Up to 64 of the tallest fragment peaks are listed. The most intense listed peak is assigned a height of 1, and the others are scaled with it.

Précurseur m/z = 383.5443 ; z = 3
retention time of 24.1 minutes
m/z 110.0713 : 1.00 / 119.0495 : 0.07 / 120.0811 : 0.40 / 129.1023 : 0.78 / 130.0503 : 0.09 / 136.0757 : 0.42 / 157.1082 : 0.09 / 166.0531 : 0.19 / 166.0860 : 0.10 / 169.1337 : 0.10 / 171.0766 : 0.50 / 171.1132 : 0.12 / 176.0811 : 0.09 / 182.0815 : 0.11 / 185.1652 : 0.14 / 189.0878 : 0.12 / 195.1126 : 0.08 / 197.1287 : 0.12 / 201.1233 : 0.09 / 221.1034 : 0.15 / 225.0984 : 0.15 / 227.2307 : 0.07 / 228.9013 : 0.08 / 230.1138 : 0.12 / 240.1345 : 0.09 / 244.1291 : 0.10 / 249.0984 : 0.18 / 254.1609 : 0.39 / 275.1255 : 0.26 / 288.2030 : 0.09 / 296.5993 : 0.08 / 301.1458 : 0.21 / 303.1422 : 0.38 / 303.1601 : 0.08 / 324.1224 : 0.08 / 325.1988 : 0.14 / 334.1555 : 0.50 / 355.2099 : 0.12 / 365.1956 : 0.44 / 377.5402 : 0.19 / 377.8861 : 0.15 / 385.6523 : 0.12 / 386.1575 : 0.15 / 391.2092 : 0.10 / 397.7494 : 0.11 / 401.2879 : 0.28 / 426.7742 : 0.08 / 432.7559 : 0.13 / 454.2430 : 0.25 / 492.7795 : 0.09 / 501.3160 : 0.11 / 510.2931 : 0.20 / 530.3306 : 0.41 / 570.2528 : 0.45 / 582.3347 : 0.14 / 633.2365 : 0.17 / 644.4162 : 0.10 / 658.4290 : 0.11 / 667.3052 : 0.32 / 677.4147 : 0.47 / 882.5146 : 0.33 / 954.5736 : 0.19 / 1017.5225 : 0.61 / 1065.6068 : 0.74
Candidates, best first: {"EHHSKELRL": "99%"}
Modifications: none | Molecular formula: C49H81N17O15 | Monoisotopic mass: 1147.6098 Da | Share of listed intensity explained: 27% | Source protein: Filamin-A-interacting protein 1 (FILIP1, Q7Z7B0) | Residues whose order the peaks leave open: H3-S4
Peak assignments:
- 288.2030: y2
- 401.2879: y3
- 530.3306: y4
- 658.4290: y5
- 882.5146: y7
- 510.2931: y8++
- 1017.5225: b8
- 432.7559: y7-H2O++
- 249.0984: b2-H2O
- 386.1575: b3-H2O
- 301.1458: b5-H2O++
- 377.5402: parent-H2O+++
- 110.0713: imm(H)

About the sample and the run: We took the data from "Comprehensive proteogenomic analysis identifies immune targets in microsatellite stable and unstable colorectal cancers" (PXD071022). The sample material stems from Homo sapiens. Sample details: material: primary tumor tissue (colon); clinical group: colorectal adenocarcinoma; extract: HLA class I peptides (W6/32 immunoprecipitation). Undigested sample; no protease applied. The spectra were recorded on Orbitrap Ascend.